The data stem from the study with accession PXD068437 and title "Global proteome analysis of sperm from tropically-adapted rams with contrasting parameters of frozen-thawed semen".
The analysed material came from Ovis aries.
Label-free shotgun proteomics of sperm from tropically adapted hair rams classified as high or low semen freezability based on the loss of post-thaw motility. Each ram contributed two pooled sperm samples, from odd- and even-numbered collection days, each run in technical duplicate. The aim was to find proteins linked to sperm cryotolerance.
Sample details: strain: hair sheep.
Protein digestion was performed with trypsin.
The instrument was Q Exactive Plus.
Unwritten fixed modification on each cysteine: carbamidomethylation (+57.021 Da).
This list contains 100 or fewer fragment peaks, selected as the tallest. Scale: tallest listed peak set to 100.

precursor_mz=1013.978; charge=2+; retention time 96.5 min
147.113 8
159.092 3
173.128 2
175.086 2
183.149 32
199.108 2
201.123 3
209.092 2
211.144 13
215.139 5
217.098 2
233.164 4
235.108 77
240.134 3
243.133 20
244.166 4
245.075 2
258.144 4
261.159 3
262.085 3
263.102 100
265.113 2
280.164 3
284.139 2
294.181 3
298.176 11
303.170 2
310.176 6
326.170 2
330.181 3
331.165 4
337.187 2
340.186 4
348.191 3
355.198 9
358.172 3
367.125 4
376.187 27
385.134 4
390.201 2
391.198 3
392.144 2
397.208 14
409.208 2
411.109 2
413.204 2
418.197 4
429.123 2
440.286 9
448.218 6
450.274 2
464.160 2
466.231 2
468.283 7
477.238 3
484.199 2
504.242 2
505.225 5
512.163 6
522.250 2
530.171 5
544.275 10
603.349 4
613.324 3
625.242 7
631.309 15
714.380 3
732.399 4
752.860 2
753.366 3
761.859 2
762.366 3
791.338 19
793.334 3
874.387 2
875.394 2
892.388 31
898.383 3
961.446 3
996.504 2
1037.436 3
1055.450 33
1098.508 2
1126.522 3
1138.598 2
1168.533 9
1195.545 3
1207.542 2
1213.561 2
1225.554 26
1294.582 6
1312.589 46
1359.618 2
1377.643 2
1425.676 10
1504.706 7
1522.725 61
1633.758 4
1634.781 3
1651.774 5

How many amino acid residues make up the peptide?
The peptide is 17 residues long.

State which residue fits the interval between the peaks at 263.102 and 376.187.
Observed 113.085, residue mass 113.084, matched to leucine or isoleucine (L/I).

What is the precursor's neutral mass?
From (m/z − 1.00728) × 2 we get 2025.941 Da.

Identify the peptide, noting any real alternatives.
{"DFLEPLSGLYTCSFSYK": "99%"}

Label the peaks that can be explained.
- y1, 147.113
- LS-CO internal, 173.128
- PL-CO internal, 183.149
- LS internal, 201.123
- PL internal, 211.144
- LE-CO internal, 215.139
- FL-CO internal, 233.164
- a2, 235.108
- LSG-H2O internal, 240.134
- LE internal, 243.133
- LSG internal, 258.144
- FL internal, 261.159
- TC internal, 262.085
- b2, 263.102
- PLS-H2O internal, 280.164
- PLS internal, 298.176
- y2, 310.176
- LEP internal, 340.186
- a3, 348.191
- PLSG internal, 355.198
- b3-H2O, 358.172
- b3, 376.187
- FLE internal, 390.201
- y3, 397.208
- PLSGL internal, 468.283
- a4, 477.238
- b4, 505.225
- y4, 544.275
- y5, 631.309
- y13-H2O²⁺, 752.860
- y13-H2O²⁺+i, 753.366
- y13²⁺, 761.859
- y13²⁺+i, 762.366
- y6, 791.338
- y7, 892.388
- y8-H2O, 1037.436
- y8, 1055.450
- y9, 1168.533
- y10-H2O, 1207.542
- y10, 1225.554
- y11-H2O, 1294.582
- y11, 1312.589
- y12, 1425.676
- y13-H2O, 1504.706
- y13, 1522.725
- y14-H2O, 1633.758
- y14, 1651.774

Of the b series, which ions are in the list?
b2, b3 and b4.

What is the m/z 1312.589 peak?
At m/z 1312.589 the ion is y11, which denotes the last 11 residues (SGLYTCSFSYK), charge 1+.

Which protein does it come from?
Zona pellucida binding protein 2 (ZPBP2, A0AC11BFT2), residues 97 to 113; it is shared, with other genes numbering 1.